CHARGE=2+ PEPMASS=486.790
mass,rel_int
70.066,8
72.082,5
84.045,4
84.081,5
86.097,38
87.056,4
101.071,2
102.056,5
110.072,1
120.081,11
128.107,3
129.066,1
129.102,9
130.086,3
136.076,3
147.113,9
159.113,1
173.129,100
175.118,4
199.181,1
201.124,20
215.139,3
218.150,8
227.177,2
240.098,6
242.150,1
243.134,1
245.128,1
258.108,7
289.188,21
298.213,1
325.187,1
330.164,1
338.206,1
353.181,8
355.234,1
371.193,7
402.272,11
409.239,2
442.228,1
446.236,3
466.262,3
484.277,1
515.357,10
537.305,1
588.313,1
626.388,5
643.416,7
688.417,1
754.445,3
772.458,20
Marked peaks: 84.045 E-H2O immonium; 84.081 K-NH3 immonium; 86.097 L/I immonium; 101.071 Q immonium; 102.056 E immonium; 129.102 y1-H2O; 130.086 y1-NH3; 147.113 y1; 173.129 a2; 199.181 int(LL-CO); 201.124 b2; 215.139 int(LE-CO); 218.150 y2; 227.177 int(LL); 240.098 int(EQ-H2O); 242.150 int(QL); 243.134 int(LE); 258.108 int(EQ); 289.188 y3; 298.213 int(LLA); 330.164 b3; 353.181 int(LEQ-H2O); 355.234 int(QLL); 371.193 int(LEQ); 402.272 y4; 484.277 int(LEQL); 515.357 y5; 626.388 y6-NH3; 643.416 y6; 754.445 y7-H2O; 772.458 y7
Candidate peptides:
#1 SLEQLLAAK - almost certain
Molecular formula: C43H77N11O14; Matched intensity: 85%; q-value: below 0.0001; Order not fixed by the main ion series: S1-L2

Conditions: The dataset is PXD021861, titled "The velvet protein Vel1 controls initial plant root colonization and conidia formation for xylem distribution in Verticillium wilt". Species sampled: Verticillium dahliae JR2. Sample conditions: strain: JR2; material: mycelium; medium: potato dextrose medium; time: 72 h growth; extract: GFP-Trap affinity pull-down. Peptides were produced with trypsin as the protease. The instrument used was Q Exactive HF. Fragment m/z values are singly charged equivalents where a charge could be assigned, and as recorded otherwise.